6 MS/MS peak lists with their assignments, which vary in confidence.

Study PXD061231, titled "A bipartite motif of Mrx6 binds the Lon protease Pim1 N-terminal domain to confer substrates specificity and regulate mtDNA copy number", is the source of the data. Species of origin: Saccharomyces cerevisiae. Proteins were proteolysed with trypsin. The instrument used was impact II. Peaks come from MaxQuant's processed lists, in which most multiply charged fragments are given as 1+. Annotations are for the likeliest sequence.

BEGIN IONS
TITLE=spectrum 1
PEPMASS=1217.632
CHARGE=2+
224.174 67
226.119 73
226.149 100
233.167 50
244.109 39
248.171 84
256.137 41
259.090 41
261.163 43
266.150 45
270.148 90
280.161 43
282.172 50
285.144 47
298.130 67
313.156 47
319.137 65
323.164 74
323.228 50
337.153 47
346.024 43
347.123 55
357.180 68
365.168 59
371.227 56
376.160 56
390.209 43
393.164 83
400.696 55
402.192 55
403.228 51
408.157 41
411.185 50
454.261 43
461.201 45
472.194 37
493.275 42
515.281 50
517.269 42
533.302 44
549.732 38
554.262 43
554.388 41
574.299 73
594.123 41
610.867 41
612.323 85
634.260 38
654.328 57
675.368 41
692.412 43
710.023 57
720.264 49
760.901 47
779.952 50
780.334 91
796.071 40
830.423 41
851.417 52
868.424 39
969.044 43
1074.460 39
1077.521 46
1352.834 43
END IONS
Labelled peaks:
y6: 780.334
y9: 1077.521
b7-NH3: 830.423
Best candidate: FFNEPVLNIVALPLSPEYEDK (low, 60%); or none of these (low, 40%)

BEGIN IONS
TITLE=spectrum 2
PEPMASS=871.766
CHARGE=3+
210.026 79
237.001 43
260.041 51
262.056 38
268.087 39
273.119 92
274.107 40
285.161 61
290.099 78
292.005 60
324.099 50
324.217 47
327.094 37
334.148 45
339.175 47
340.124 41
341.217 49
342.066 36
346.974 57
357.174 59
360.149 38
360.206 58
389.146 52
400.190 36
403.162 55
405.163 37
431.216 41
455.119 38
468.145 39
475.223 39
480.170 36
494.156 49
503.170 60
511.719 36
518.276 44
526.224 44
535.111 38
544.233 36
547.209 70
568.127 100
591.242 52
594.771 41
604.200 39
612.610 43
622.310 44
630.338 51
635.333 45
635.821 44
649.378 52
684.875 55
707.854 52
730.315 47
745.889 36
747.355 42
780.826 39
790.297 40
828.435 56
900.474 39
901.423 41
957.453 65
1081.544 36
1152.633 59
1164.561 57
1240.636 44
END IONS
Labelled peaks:
b3: 273.119
b5: 503.170
y9: 1152.633
y6: 828.435
Best candidate: SQGDDINELQFVDPVKVIDYYR (low, 60%); or none of these (low, 40%)

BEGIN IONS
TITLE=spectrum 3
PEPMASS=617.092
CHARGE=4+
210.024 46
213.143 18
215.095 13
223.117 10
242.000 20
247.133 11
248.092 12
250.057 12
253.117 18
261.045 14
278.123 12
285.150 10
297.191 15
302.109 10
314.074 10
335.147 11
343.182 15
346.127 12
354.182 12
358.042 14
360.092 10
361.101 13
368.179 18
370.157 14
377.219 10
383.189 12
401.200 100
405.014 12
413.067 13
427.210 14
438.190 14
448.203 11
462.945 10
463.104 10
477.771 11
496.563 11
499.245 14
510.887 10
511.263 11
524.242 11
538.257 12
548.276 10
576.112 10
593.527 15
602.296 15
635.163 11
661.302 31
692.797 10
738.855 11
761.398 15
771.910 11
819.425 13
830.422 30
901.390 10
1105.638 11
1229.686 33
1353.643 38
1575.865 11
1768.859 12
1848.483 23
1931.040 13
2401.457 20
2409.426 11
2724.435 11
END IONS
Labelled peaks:
y8-NH3(2+): 477.771
Best candidate: IEGDVIQLRNDLQEQLPFIPK (low, 60%); or none of these (low, 40%)

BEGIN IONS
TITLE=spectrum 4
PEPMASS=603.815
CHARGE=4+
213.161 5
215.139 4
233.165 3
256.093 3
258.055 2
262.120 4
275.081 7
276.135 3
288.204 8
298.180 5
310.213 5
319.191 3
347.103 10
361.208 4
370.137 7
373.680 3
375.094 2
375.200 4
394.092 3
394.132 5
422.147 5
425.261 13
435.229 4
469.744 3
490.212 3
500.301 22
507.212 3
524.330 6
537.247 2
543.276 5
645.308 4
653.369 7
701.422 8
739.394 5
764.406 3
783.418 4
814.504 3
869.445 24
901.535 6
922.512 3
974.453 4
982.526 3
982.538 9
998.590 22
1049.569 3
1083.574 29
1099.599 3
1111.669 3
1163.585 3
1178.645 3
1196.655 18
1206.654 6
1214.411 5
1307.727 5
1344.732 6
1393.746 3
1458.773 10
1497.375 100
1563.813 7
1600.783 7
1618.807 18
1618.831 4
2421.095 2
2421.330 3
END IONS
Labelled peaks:
y5: 645.308
y8: 974.453
b8-H2O(2+): 469.744
b6(2+): 373.680
b2: 276.135
Best candidate: FQAQRDPLQILQSEIEMHTK (low, 60%); or none of these (low, 40%)

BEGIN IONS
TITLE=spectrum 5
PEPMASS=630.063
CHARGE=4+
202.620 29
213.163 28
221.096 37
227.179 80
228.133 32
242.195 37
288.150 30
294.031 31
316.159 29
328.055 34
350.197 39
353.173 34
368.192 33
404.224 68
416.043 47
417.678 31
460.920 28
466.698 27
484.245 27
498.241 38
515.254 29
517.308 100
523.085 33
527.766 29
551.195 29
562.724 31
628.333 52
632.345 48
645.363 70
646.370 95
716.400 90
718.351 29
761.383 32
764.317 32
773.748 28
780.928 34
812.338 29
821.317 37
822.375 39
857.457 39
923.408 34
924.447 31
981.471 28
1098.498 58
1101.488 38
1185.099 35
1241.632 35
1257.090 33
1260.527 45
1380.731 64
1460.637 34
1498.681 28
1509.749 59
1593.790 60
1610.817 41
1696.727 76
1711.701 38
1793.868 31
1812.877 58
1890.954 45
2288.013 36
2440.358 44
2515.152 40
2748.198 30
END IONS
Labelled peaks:
b6: 645.363
b13: 1593.790
y6: 632.345
y19-NH3: 2288.013
y7: 761.383
y8: 924.447
b2: 213.163
Best candidate: LVVFDADKDKFWEYEGNSINK (fairly high, 90%)
Share of listed intensity explained: 11% | Cleavages seen: 5 of 20 | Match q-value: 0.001

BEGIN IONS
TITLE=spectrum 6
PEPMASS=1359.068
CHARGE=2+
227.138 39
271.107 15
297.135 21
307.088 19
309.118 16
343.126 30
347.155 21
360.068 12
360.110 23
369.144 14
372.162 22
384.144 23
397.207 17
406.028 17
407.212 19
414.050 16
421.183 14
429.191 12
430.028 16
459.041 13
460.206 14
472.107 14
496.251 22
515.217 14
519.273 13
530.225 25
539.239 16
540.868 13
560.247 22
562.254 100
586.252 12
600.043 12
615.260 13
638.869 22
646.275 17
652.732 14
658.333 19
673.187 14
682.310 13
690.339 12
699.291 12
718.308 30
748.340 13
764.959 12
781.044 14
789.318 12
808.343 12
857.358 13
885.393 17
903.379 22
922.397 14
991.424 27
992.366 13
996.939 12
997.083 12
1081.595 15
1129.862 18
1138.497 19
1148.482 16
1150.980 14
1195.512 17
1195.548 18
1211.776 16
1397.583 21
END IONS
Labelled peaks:
y6: 562.254
b10: 991.424
y11: 1138.497
y12: 1195.512
b7-H2O: 615.260
y7: 748.340
Best candidate: SSWGGASTWASGGESNGAMSTWGGTGDR (low, 60%); or none of these (low, 40%)